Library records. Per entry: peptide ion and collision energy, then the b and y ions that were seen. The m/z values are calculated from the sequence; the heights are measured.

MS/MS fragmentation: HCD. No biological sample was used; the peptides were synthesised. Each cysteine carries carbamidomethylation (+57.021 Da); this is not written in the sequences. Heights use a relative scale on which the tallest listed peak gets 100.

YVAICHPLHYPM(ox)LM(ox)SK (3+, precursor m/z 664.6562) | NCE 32
147.11 13 y1
263.14 92 b2
334.18 40 b3
369.68 20 y6^2
381.18 10 y3
624.81 14 y10^2
693.34 19 y11^2
738.35 51 y6
773.35 18 y12^2
829.90 15 y13^2
865.41 100 y14^2
901.42 19 y7
1038.47 13 y8
1248.61 19 y10

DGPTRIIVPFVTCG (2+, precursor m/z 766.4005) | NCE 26
236.07 45 y2
337.12 51 y3
377.22 1 b7^2
426.75 2 b8^2
436.19 7 y4
475.28 9 b9^2
527.26 1 b5
548.81 9 b10^2
583.25 1 y5
598.35 11 b11^2
640.34 4 b6
648.87 9 b12^2
680.31 69 y6
728.88 1 b13^2
753.43 16 b7
779.38 9 y7
852.49 100 b8
892.46 1 y8
949.55 1 b9
1096.61 14 b10
1161.64 1 y10
1195.68 31 b11
1296.73 14 b12

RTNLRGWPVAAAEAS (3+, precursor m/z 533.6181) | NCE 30
106.05 11 y1
177.09 10 y2
306.13 1 y3
442.75 1 b7^2
491.27 1 b8^2
540.81 6 b9^2
576.33 19 b10^2
611.84 35 b11^2
641.38 1 b5
647.36 45 b12^2
711.88 100 b13^2
747.40 15 b14^2

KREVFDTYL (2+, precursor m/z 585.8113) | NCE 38
132.10 20 y1
285.20 6 b2
295.17 26 y2
330.70 4 b5^2
388.21 13 b6^2
414.25 6 b3
438.73 8 b7^2
513.31 12 b4
520.26 1 b8^2
660.38 19 b5
775.41 100 b6
876.46 34 b7
1039.52 7 b8
1042.52 1 y8

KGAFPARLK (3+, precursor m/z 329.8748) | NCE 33
147.11 6 y1
186.12 4 b2
257.16 10 b3
260.20 4 y2
292.70 34 y5^2
364.71 1 b7^2
366.23 3 y6^2
404.23 9 b4
416.30 8 y3
421.26 3 b8^2
430.26 1 y8^2
487.34 42 y4
572.32 1 b6
584.39 100 y5
731.46 11 y6

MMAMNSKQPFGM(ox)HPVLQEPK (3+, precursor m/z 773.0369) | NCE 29
147.11 14 y1
244.17 100 y2
263.09 66 b2
334.13 76 b3
373.21 7 y3
405.74 10 y7^2
465.17 7 b4
474.27 12 y8^2
501.27 9 y4
576.30 6 y10^2
579.21 5 b5
612.27 3 b11^2
614.35 11 y5
666.24 3 b6
698.36 38 y12^2
713.42 3 y6
762.39 6 y13^2
794.34 6 b7
810.47 84 y7
826.43 13 y14^2
852.38 5 b15^2
869.95 18 y15^2
908.92 4 b16^2
922.39 21 b8
926.97 27 y16^2
947.53 12 y8
972.95 8 b17^2
992.49 17 y17^2
1028.01 33 y18^2
1037.47 22 b18^2
1093.53 7 y19^2
1094.57 6 y9
1151.59 5 y10
1395.71 22 y12

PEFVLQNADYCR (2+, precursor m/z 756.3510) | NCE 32
175.12 11 y1
227.10 100 b2
335.15 7 y2
374.17 97 b3
463.69 1 y7^2
473.24 31 b4
498.21 42 y3
520.23 1 y8^2
586.32 8 b5
613.24 14 y4
643.30 1 y10^2
684.28 19 y5
714.38 3 b6
798.32 51 y6
828.43 1 b7
926.38 57 y7
1014.49 1 b9
1039.46 95 y8
1138.53 32 y9
1285.60 33 y10
1414.64 8 y11

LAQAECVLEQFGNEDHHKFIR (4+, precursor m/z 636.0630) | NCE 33
175.12 33 y1
185.13 19 b2
288.20 11 y2
313.19 14 b3
350.72 7 y5^2
384.22 8 b4
419.25 26 y6^2
435.27 36 y3
467.23 3 y11^3
476.76 9 y7^2
513.27 15 b5
541.28 11 y8^2
563.37 32 y4
598.30 16 y9^2
626.81 100 y10^2
673.30 33 b6
700.35 91 y11^2
764.38 32 y12^2
772.37 30 b7
828.90 58 y13^2
837.48 35 y6
885.44 48 y14^2
885.45 48 b8
934.97 9 y15^2
952.51 12 y7
1014.49 3 b9
1014.99 8 y16^2
1079.51 4 y17^2
1081.55 5 y8
1115.03 6 y18^2
1142.55 2 b10
1195.60 3 y9
1252.62 9 y10
1399.69 5 y11

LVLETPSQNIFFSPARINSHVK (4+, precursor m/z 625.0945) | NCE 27
147.11 9 y1
213.16 21 b2
455.29 5 b4
511.30 6 y9^2
554.81 13 y10^2
556.33 7 b5
628.35 41 y11^2
648.01 11 y17^3
681.70 10 y18^3
701.88 100 y12^2
751.40 4 b20^3
758.43 8 y13^2
815.45 18 y14^2
868.48 3 b8
971.52 7 y17^2
982.52 13 b9

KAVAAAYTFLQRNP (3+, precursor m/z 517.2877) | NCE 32
116.07 37 y1
200.14 5 b2
230.11 5 y2
299.21 6 b3
314.18 9 y5^2
338.19 2 b7^2
370.24 8 b4
386.21 26 y3
387.72 5 y6^2
388.72 9 b8^2
441.28 13 b5
512.32 56 b6
514.27 100 y4
519.77 6 y8^2
627.36 68 y5
660.87 5 b12^2
675.38 32 b7
717.90 5 b13^2
774.43 33 y6
776.43 23 b8
875.47 12 y7
923.50 13 b9